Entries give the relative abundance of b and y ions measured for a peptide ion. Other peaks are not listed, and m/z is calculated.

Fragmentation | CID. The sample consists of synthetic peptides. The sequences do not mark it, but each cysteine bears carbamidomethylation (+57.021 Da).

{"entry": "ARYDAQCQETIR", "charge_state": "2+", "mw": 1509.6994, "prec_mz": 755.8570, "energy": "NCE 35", "mz_array": [228.146, 288.203, 389.251, 391.209, 506.236, 518.293, 560.756, 577.273, 612.259, 646.352, 705.331, 720.338, 806.383, 865.362, 934.441, 993.421, 1005.478, 1120.505, 1122.463, 1223.511, 1283.568, 1336.595], "intensity_array": [40, 30, 90, 20, 709, 50, 40, 80, 30, 40, 100, 50, 70, 60, 110, 50, 999, 90, 270, 80, 220, 170], "ann": ["b2", "y2", "y3", "b3", "b4", "y4", "y9²⁺", "b5", "b10²⁺", "y5", "b6", "y11²⁺", "y6", "b7", "y7", "b8", "y8", "y9", "b9", "b10", "y10", "b11"]}

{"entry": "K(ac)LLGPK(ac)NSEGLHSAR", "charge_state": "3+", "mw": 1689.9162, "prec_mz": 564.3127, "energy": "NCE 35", "mz_array": [284.197, 320.680, 333.188, 397.281, 428.717, 454.302, 461.771, 470.247, 485.739, 554.803, 619.318, 640.353, 647.829, 679.875, 704.371, 721.461, 758.910, 760.913, 769.395, 856.427, 970.470], "intensity_array": [200, 20, 30, 220, 10, 30, 10, 120, 30, 20, 230, 60, 649, 20, 999, 10, 10, 80, 20, 20, 20], "ann": ["b2", "y6²⁺", "y3", "b3", "y8²⁺", "b4", "b8²⁺", "y4", "y9²⁺", "b10²⁺", "y11²⁺", "y6", "y12²⁺", "b12²⁺", "y13²⁺", "b6", "b14²⁺", "y14²⁺", "y7", "y8", "y9"]}

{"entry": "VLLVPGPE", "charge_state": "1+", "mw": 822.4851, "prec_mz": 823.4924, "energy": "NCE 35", "mz_array": [245.113, 302.135, 399.187, 425.312, 498.256, 579.386, 676.439], "intensity_array": [90, 40, 999, 20, 60, 20, 20], "ann": ["y2", "y3", "y4", "b4", "y5", "b6", "b7"]}

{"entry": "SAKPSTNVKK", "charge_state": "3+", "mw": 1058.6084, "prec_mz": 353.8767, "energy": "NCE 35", "mz_array": [147.113, 159.076, 187.642, 236.132, 244.663, 275.208, 287.171, 295.187, 338.703, 343.677, 374.276, 384.224, 387.229, 393.211, 451.277, 457.259, 471.256, 486.795, 488.319, 572.304, 589.367, 676.399, 686.347, 773.452, 785.415], "intensity_array": [171, 314, 43, 100, 143, 171, 157, 185, 214, 128, 243, 29, 799, 29, 999, 86, 200, 300, 328, 100, 29, 43, 71, 57, 43], "ann": ["y1", "b2", "y3²⁺", "b5²⁺", "y4²⁺", "y2", "b3", "y5²⁺", "y6²⁺", "b7²⁺", "y3", "b4", "y7²⁺", "b8²⁺", "y8²⁺", "b9²⁺", "b5", "y9²⁺", "y4", "b6", "y5", "y6", "b7", "y7", "b8"]}

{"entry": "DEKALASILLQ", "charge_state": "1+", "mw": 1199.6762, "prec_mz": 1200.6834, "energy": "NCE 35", "mz_array": [444.209, 486.329, 557.293, 573.361, 628.330, 644.398, 715.362, 757.482, 828.519, 941.530, 956.614, 1054.614, 1085.656], "intensity_array": [20, 20, 70, 20, 230, 20, 60, 50, 320, 500, 50, 999, 160], "ann": ["b4", "y4", "b5", "y5", "b6", "y6", "b7", "y7", "y8", "b9", "y9", "b10", "y10"]}

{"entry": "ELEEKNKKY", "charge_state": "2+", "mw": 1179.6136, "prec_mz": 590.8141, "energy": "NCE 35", "mz_array": [182.081, 243.134, 310.176, 372.177, 405.229, 436.230, 438.271, 469.751, 500.277, 501.219, 526.293, 552.314, 629.314, 680.409, 743.357, 809.452, 871.452, 938.494, 999.547], "intensity_array": [40, 40, 150, 40, 70, 10, 10, 110, 999, 40, 200, 70, 70, 150, 50, 110, 220, 120, 30], "ann": ["y1", "b2", "y2", "b3", "y6²⁺", "b7²⁺", "y3", "y7²⁺", "b8²⁺", "b4", "y8²⁺", "y4", "b5", "y5", "b6", "y6", "b7", "y7", "b8"]}

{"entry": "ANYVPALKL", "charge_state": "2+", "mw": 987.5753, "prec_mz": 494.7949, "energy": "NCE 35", "mz_array": [186.087, 260.197, 320.723, 349.151, 373.281, 402.255, 429.248, 444.318, 448.219, 459.276, 541.371, 616.309, 640.439, 729.393, 803.503, 857.488], "intensity_array": [130, 190, 10, 280, 20, 20, 180, 10, 549, 30, 999, 30, 270, 220, 340, 110], "ann": ["b2", "y2", "y6²⁺", "b3", "y3", "y7²⁺", "b8²⁺", "y4", "b4", "y8²⁺", "y5", "b6", "y6", "b7", "y7", "b8"]}

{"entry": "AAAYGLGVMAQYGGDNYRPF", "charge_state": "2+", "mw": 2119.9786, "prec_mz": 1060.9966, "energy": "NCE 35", "mz_array": [377.182, 419.240, 434.203, 547.287, 582.303, 604.309, 644.291, 696.346, 703.377, 709.812, 787.856, 811.373, 834.418, 844.398, 868.395, 872.909, 905.455, 925.416, 929.931, 954.441, 978.457, 989.959, 1025.478, 1033.514, 1088.480, 1196.577, 1216.538, 1253.598, 1287.575, 1310.620, 1418.616, 1425.647, 1517.684, 1539.690, 1574.706, 1687.790, 1702.753, 1744.811, 1858.854], "intensity_array": [20, 240, 50, 150, 180, 100, 10, 290, 320, 10, 20, 200, 340, 70, 380, 110, 340, 999, 929, 430, 60, 220, 130, 529, 939, 500, 480, 200, 759, 100, 939, 130, 120, 100, 450, 50, 190, 80, 320], "ann": ["b4", "y3", "b5", "b6", "y4", "b7", "y11²⁺", "y5", "b8", "y12²⁺", "y14²⁺", "y6", "b9", "y15²⁺", "y7", "y16²⁺", "b10", "y8", "b18²⁺", "y17²⁺", "b19²⁺", "y18²⁺", "y19²⁺", "b11", "y9", "b12", "y10", "b13", "y11", "b14", "y12", "b15", "y13", "b16", "y14", "y15", "b17", "y16", "b18"]}